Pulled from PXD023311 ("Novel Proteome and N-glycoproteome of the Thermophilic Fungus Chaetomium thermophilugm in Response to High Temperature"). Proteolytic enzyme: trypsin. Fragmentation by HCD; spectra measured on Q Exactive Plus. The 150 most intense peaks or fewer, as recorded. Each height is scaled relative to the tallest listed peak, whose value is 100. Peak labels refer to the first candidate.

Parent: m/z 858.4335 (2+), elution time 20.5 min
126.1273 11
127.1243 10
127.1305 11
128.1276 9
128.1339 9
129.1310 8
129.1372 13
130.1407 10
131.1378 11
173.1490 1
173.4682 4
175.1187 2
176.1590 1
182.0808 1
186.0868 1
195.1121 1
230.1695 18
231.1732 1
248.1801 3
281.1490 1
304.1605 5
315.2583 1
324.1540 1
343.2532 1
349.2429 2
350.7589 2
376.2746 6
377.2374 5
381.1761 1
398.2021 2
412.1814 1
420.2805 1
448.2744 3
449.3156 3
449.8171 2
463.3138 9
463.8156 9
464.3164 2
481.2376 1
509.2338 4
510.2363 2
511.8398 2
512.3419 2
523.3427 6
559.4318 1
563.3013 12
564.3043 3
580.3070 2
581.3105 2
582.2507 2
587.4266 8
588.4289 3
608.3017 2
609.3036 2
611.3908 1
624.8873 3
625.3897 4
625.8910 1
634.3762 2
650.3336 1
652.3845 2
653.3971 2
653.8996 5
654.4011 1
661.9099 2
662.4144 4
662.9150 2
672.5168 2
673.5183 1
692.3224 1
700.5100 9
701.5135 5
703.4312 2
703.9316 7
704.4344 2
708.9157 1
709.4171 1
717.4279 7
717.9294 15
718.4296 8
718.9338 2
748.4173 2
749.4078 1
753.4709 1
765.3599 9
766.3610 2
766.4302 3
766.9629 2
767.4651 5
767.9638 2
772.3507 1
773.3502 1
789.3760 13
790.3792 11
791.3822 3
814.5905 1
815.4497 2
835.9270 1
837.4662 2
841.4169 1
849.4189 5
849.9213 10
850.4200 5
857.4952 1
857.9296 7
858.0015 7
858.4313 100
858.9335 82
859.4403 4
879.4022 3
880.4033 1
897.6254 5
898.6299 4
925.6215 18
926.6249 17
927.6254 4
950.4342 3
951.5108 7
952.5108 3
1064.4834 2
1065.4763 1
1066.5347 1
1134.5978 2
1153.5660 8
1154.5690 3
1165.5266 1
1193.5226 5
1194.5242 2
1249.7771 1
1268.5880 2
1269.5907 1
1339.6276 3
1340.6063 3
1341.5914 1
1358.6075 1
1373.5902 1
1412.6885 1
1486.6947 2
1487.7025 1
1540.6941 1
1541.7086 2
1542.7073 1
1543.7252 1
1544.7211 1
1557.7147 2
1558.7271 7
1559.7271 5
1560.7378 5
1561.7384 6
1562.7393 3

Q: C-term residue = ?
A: The residue is lysine (K).

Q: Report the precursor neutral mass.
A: 1714.852 Da, from (m/z − 1.00728) × 2.

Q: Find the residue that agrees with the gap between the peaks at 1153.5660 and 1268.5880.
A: The match is asparagine (N) with deamidation: gap 115.0220, residue mass 115.0269.

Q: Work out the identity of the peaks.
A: y1 376.27 | y2 523.34 | y3 652.38 | y4 766.43 | y5 837.47 | y6 951.51 | y7 1066.53 | y8 1153.57 | y9 1268.59 | y10 1339.63 | b1 377.24 | b2 448.27 | b3 563.30 | b4 650.33 | b5 765.36 | b6 879.40 | b7 950.43 | b8 1064.48 | b9 1193.52 | y3-18 634.38 | y4-18 748.42 | y4-17 749.41 | a1 349.24 | a2 420.28 | a9 1165.53 | parent-17(2+) 849.92 | parent(2+) 858.43 | tag ion 230.17 | reporter ion 126.13 | reporter ion 127.12 | reporter ion 127.13 | reporter ion 128.13 | reporter ion 128.13 | reporter ion 129.13 | reporter ion 129.14 | reporter ion 130.14 | reporter ion 131.14 | tag ion isotope 231.17 | b3 isotope 564.30 | b5 isotope 766.36 | parent-17(2+) isotope 850.42 | parent(2+) isotope 858.93 | parent(2+) 2nd isotope 859.44 | b6 isotope 880.40 | y6 isotope 952.51 | y8 isotope 1154.57 | b9 isotope 1194.52 | y9 isotope 1269.59

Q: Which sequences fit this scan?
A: [TMT6plex]-FAN[Deamidated]SDNANEFK[TMT6plex]
Certainty: confident, 99%

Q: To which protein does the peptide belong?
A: Ran-specific GTPase-activating protein 1-like protein (CTHT_0026550, G0S6K6, Chaetomium thermophilum), residues 193 to 203.

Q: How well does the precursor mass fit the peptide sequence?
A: That is an error of -2.5 ppm, since the calculated m/z is 858.4357.

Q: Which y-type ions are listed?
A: y1, y2, y3, y4, y5, y6, y7, y8, y9 and y10.